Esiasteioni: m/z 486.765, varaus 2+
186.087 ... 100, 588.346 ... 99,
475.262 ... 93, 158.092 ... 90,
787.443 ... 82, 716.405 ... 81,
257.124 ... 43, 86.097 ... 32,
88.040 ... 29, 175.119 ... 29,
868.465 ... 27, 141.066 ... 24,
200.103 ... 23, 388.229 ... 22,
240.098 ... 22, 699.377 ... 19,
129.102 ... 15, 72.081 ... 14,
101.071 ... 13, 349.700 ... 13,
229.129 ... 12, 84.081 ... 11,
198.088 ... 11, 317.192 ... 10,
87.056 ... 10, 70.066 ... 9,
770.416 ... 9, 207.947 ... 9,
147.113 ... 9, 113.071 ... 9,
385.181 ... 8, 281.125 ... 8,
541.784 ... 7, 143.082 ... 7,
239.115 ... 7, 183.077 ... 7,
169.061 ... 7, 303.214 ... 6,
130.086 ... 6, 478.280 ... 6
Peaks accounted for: y1+ +R 175.12 | y3+ +AA 317.19 | y4+ +A 388.23 | y5+ +S 475.26 | y6+ +L 588.35 | y7+ +Q 716.41 | y8+ +A 787.44 | b2+ +NA 186.09 | b3+ +A 257.12 | b4+ +Q 385.18 | y7-NH3+ 699.38 | y7-H2O++ 349.70 | y8-NH3+ 770.42 | b2-NH3+ 169.06 | b3-H2O+ 239.12 | b3-NH3+ 240.10 | a1+ 87.06 | a2+ 158.09 | a3+ 229.13 | AA internal 143.08 | AQ internal 200.10 | imm(L/I) 86.10 | imm(Q) 101.07
Top candidate: NAAQLSAAAR
ID confidence: firm
Explained intensity: 80%; Bonds covered: 7 of 9; Measured neutral mass: 971.515 Da; Residues the ladder does not order: N1-A2

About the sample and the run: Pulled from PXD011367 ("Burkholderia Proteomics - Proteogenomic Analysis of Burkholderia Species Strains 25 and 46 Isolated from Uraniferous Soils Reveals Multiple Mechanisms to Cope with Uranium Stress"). The sample was obtained from Burkholderia sp. H5.7(2011). Conditions of this sample: strain: SRS-46; genome: SAMN08567954; material: cells; treatment: uranyl nitrate; dose: 1000 µM uranium; time: 1 day; medium: 4 M medium with 0.04% yeast extract. The peptides result from digestion with trypsin. Tandem mass spectra were obtained on Q Exactive.